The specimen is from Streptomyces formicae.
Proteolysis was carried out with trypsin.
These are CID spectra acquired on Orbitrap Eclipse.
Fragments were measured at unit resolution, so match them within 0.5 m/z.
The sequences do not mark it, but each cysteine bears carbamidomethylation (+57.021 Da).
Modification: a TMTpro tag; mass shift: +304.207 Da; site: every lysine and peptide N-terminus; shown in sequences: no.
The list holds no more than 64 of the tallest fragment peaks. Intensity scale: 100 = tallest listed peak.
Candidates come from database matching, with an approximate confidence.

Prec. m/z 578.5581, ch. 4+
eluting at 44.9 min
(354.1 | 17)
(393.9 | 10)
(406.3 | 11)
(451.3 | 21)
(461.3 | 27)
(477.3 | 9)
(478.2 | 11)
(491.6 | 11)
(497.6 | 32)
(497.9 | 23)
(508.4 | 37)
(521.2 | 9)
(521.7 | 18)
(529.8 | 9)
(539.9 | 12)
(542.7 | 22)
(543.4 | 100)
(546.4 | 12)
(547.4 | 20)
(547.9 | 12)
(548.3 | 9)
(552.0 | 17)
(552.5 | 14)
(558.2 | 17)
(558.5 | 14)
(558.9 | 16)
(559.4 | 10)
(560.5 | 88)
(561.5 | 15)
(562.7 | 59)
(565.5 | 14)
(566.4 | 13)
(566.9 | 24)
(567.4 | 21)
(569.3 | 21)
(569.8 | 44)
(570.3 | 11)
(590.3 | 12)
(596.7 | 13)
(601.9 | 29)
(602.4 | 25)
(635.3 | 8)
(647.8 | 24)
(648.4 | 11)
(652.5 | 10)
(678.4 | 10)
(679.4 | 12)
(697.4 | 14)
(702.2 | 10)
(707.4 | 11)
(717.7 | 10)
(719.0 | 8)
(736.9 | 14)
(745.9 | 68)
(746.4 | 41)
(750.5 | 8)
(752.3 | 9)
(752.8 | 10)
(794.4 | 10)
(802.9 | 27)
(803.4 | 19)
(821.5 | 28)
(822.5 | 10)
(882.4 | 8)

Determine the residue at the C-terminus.
The residue is lysine (K).

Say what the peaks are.
- y1+, 451.3
- b2+, 461.3
- y12+++, 497.6
- y2+, 508.4
- b3+, 560.5
- b3+ iso1, 561.5
- b8++, 566.9
- y9++, 590.3
- b9++, 635.3
- y10++, 647.8
- y11++, 697.4
- b4+, 707.4
- y12++, 745.9
- b5+, 821.5
- b5+ iso1, 822.5

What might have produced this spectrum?
GVVM[Oxidation]NPVDHPHGGGEGK
Assignment confidence: firm, 99%

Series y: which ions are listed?
y1, y2, y9, y10, y11 and y12.